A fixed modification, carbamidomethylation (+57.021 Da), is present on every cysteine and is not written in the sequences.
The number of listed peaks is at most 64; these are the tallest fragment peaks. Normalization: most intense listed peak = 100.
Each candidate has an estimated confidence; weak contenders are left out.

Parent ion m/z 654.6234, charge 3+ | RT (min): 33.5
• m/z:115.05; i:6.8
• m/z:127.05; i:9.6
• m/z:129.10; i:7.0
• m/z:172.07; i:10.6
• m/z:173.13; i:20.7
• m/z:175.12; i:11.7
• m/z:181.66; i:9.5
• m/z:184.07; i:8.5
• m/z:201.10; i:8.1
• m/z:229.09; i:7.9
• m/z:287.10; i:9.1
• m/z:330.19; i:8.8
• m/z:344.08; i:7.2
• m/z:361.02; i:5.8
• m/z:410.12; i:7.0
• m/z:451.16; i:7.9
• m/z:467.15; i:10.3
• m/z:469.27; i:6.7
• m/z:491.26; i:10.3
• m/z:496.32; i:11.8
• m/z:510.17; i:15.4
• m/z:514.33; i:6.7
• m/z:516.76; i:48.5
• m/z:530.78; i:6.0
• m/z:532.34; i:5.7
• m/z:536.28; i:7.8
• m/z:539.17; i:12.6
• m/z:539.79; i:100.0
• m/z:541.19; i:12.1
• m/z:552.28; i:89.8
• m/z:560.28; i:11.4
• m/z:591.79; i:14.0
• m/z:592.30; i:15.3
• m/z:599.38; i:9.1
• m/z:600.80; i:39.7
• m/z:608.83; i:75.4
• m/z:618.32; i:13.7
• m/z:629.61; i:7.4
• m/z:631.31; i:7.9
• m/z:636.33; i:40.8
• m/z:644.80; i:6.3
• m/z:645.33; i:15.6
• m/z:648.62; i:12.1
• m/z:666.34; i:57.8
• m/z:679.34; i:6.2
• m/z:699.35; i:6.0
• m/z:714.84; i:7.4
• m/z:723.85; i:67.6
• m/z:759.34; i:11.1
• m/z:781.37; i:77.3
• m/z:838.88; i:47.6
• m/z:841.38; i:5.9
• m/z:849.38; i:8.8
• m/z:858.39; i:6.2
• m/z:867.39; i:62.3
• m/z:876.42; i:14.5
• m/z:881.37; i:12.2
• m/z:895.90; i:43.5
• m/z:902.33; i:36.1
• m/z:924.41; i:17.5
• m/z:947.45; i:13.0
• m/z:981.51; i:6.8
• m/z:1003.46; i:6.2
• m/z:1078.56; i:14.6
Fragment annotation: 115.05 -> b2, 172.07 -> b3, 175.12 -> y1, 201.10 -> a4, 229.09 -> b4, 287.10 -> GGGD internal, 516.76 -> y10²⁺, 552.28 -> y11²⁺, 608.83 -> y12²⁺, 648.62 -> precursor-H2O³⁺, 666.34 -> y13²⁺, 699.35 -> y6-NH3, 723.85 -> y14²⁺, 781.37 -> y15²⁺, 838.88 -> y16²⁺, 867.39 -> y17²⁺, 895.90 -> y18²⁺, 924.41 -> y19²⁺
Match: GGGGGDDDDIAGSTAAGQERR
ID confidence: 99%
Error: +0.7 ppm | Matched intensity: 51% | Bond coverage: 11 of 20 | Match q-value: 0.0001 | Species: Mycobacterium tuberculosis | Neutral mass: 1960.848 Da

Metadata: Taxon: Mycobacterium tuberculosis H37Rv. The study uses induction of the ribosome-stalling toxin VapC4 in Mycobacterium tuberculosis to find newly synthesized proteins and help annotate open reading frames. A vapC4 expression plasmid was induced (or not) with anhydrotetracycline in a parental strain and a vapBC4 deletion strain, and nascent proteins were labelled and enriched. Digestion enzyme: trypsin. Which instrument? Orbitrap Eclipse.